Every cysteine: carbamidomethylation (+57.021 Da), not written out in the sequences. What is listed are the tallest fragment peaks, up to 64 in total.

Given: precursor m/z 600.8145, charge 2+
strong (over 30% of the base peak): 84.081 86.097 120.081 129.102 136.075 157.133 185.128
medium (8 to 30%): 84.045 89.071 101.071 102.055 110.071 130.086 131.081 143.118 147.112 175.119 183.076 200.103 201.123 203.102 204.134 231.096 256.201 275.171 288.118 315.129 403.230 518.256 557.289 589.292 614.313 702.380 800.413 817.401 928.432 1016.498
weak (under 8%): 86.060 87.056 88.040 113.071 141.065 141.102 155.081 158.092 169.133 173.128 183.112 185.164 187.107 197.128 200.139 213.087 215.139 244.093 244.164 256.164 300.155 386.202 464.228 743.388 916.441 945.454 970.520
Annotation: immonium L/I = 86.097; a2 = 157.133; y1-H2O = 129.102; b2 = 185.128; immonium K-NH3 = 84.081; y8 = 817.401; immonium Q-NH3 = 84.045; y1 = 147.112; y4 = 403.230; y6 = 589.292; immonium Q = 101.071; y10 = 1016.498; AQ internal = 200.103; y9-NH3 = 928.432; y5 = 518.256; y1-NH3 = 130.086; y7 = 702.380; AQD internal = 315.129; y2-NH3 = 201.123; y3 = 275.171; y4-NH3 = 386.202; QD internal = 244.093; y2-H2O = 200.139; b3 = 256.164; y9-H2O++ = 464.228; y9 = 945.454; immonium D = 88.040; DLA internal = 300.155
Sequences that fit: {"ALAQDLADQGAK": 0.99}
Mods: none | Share of listed intensity explained: 59% | Bonds covered: 9 of 11 | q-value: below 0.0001 | From protein: Ketoreductase domain-containing protein (PHATRDRAFT_16295, B7GCC1) | Position in protein: 29-40 | Order taken from the database: A1-L2, G10-A11

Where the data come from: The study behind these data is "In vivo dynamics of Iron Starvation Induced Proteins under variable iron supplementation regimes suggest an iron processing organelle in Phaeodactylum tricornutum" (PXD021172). The sample was taken from Phaeodactylum tricornutum. The sample: material: cells. Proteolysis was carried out with trypsin. Run on Q Exactive Plus.